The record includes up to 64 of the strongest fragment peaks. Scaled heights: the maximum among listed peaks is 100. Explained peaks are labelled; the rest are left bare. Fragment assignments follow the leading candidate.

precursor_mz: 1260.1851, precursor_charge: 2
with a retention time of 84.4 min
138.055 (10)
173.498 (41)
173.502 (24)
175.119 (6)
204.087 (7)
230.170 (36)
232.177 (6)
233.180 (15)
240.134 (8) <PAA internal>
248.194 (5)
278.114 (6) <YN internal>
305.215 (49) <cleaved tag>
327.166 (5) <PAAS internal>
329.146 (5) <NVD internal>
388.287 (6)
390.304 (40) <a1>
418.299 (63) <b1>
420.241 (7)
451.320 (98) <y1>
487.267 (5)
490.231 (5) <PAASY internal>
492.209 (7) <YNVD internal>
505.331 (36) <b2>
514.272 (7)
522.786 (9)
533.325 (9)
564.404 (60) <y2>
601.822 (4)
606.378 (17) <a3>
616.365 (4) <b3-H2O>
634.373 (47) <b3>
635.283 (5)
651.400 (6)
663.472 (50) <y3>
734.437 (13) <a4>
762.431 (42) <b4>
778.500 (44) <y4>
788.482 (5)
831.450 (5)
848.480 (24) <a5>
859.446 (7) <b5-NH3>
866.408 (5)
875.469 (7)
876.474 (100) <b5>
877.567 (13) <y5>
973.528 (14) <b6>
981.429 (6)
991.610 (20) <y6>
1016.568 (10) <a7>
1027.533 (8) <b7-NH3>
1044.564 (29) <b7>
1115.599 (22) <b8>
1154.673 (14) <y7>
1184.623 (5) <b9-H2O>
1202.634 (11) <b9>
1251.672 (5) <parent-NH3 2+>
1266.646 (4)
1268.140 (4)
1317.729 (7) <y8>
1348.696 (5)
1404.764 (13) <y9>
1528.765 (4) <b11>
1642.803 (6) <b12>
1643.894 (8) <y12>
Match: [+304.2071]-LSEQNPAASYYNVDVLK[+304.2071]
Est. probability: 99%
Lower-ranked matches: none
Mods: a TMTpro tag on the N-terminus and a TMTpro tag on K17
Formula: C101[13C]14H181N23[15N]4O35
Calculated mass: 2518.3564 Da
Matched intensity: 79%
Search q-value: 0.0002
Measured neutral mass: 2518.356 Da

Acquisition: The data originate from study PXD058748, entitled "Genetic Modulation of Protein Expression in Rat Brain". The sample was taken from Rattus norvegicus. Recorded for this sample: material: whole brain. Proteins were proteolysed with trypsin. Run on Orbitrap Fusion, fragmented with HCD.